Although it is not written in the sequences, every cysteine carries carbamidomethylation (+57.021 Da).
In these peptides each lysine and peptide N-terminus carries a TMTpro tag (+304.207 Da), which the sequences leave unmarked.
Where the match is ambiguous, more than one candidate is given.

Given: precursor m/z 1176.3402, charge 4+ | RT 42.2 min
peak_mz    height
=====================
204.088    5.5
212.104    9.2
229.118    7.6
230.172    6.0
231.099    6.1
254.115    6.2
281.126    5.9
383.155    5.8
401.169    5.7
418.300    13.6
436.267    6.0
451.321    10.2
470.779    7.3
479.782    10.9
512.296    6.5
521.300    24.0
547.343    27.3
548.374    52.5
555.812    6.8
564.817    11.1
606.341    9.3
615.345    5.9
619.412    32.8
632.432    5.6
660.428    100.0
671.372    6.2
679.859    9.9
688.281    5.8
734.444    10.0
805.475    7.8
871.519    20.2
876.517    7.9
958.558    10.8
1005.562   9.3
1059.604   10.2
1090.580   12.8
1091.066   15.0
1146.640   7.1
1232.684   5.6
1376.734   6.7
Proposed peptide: IELPNSTSTEVEMTPSSEASEPVQNGNLSHNIEAADAPK (0.90)
Calculated monoisotopic mass: 4701.3213 Da; Error: +2.2 ppm; Share of listed intensity explained: 69%; From protein: Sodium/potassium/calcium exchanger 2 (Slc24a2, Q8BUN9); Protein positions: 413-451; Neutral mass: 4701.332 Da
Peaks accounted for: b3 660.43; y2 548.37; y3 619.41; b2 547.34; b5 871.52; b1 418.30; b6 958.56; y1 451.32; b7 1059.60; y4 734.44; y7 1005.56; int(PN) 212.10; y6 876.52; y5 805.48; int(EV) 229.12; b8 1146.64; b10 1376.73; int(TE) 231.10; int(PSSE) 401.17; y9 1232.68; a3 632.43

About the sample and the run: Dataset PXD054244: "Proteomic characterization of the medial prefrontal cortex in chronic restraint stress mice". The sample was prepared from Mus musculus. Sample conditions: material: medial prefrontal cortex. The digestion used trypsin. Recorded on Orbitrap Fusion Lumos.